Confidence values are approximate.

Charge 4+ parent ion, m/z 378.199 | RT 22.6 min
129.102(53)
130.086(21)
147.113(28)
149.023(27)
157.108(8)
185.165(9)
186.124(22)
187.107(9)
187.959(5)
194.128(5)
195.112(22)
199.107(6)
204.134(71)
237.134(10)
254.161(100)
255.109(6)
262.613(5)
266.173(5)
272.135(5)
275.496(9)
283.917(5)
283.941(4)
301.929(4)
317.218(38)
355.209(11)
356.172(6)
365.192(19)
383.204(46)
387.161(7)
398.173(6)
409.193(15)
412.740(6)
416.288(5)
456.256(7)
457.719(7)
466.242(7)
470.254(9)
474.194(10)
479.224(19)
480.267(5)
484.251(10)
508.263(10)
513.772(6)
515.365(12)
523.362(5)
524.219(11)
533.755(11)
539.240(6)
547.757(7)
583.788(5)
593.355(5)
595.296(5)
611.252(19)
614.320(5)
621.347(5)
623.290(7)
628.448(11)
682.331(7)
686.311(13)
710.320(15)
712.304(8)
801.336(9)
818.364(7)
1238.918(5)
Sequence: RPETSDDRHVLGK 99%
Modified residues: none
Molecular formula: C62H104N22O22
Monoisotopic mass: 1508.7696 Da
Explained intensity: 69%
Backbone bonds with an ion: 11 of 12
Neutral mass: 1508.767 Da
Fragment assignments:
- 147.113: y1
- 204.134: y2
- 317.218: y3
- 416.288: y4
- 412.740: y7(2+)
- 275.496: y7(3+)
- 470.254: y8(2+)
- 513.772: y9(2+)
- 254.161: b2
- 383.204: b3
- 484.251: b4
- 686.311: b6
- 801.336: b7
- 479.224: b8(2+)
- 547.757: b9(2+)
- 129.102: y1-18
- 130.086: y1-17
- 186.124: y2-18
- 187.107: y2-17
- 237.134: b2-17
- 365.192: b3-18
- 466.242: b4-18
- 539.240: b9-17(2+)
- 355.209: a3
- 456.256: a4
- 272.135: int DR
- 387.161: int DDR
- 409.193: int DRH
- 474.194: int SDDR
- 508.263: int DRHV
- 524.219: int DDRH

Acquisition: Cleaved with trypsin. Recorded on Orbitrap Fusion.